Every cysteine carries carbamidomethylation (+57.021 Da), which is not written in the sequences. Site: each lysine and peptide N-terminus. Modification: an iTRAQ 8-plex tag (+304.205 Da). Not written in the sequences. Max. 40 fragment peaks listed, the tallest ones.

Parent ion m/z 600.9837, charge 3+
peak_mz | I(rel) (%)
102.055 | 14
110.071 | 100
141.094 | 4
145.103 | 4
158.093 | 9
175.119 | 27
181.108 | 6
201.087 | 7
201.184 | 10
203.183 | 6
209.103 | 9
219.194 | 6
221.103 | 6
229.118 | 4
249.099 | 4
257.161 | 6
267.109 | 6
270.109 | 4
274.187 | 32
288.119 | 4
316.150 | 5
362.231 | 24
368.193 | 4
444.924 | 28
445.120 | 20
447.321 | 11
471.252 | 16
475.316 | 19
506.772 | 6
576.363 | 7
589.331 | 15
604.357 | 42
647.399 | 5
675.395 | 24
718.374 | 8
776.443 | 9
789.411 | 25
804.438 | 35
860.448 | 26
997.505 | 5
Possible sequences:
1) GLEAEHAAESVEVR (0.99)
Modifications: only the fixed ones
Chemical formula: C69[13C]7H125N22[15N]O27
From protein: Isopentenyl-diphosphate Delta-isomerase 1 (Idi1, A6KRN6)
Location: 19-32
Neutral mass: 1799.929 Da
Order not fixed by the main ion series: S10-E12
Peak identities: imm H 110.071 | b3+ 604.357 | b5+ 804.438 | y2+ 274.187 | y1+ 175.119 | y8+ 860.448 | y7+ 789.411 | b1+ 362.231 | b4+ 675.395 | b2+ 475.316 | b6++ 471.252 | y5+ 589.331 | imm E 102.055 | a2+ 447.321 | a5+ 776.443 | internal HA 209.103 | y1-NH3+ 158.093 | y6+ 718.374 | internal EA 201.087 | a3+ 576.363 | y2-NH3+ 257.161 | internal HA-CO 181.108 | internal EH 267.109 | b7++ 506.772 | a4+ 647.399 | internal ESV 316.150 | y9+ 997.505 | internal AES 288.119 | internal EH-H2O 249.099 | internal VE 229.118 | internal AES-H2O 270.109

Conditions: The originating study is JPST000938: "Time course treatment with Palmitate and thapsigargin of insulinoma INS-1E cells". Sample organism: Rattus rattus. Sample conditions: material: INS-1E insulinoma cells; strain: INS-1E. Protease used: trypsin. Mass spectrometer LTQ Orbitrap Velos, fragmentation HCD.